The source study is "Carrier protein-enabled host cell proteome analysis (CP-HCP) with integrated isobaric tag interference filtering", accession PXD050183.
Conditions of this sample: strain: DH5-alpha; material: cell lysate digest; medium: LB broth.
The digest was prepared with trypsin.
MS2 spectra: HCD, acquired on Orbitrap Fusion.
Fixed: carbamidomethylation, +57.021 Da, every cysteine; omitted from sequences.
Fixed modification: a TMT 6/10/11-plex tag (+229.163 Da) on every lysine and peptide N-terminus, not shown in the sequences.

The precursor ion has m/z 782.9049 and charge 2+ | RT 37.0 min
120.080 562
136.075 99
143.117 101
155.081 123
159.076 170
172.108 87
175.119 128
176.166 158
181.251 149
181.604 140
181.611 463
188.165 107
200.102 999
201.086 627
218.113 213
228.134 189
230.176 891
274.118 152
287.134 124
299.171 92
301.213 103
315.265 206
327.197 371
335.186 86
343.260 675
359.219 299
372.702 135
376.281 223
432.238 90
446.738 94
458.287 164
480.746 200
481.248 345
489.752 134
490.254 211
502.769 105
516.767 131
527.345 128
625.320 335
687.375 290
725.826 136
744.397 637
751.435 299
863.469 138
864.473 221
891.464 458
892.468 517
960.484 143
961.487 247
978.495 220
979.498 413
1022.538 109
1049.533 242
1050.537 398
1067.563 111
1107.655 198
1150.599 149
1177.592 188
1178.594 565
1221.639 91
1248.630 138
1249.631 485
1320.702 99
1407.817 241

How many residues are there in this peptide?
The peptide has 13 residues.

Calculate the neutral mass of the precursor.
The neutral mass is 1563.795 Da, from (m/z − 1.00728) × 2.

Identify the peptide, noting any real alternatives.
LPSCGFSAQAVQA 99%

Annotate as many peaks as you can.
immonium F: 120.080
y2-H2O: 200.102
y2-NH3: 201.086
y2: 218.113
int SAQ: 287.134
y3-H2O: 299.171
a1: 315.265
b1: 343.260
b3: 527.345
b4: 687.375
b5: 744.397
a6: 863.469
b6: 891.464
b6+i: 892.468
b7-H2O: 960.484
b7: 978.495
b8: 1049.533
b9: 1177.592
b10: 1248.630

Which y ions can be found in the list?
y2.

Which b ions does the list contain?
b1, b3, b4, b5, b6, b7, b8, b9 and b10.

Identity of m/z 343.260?
The ion b1 accounts for m/z 343.260: the first residue (L), charge 1+.

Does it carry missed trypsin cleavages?
No.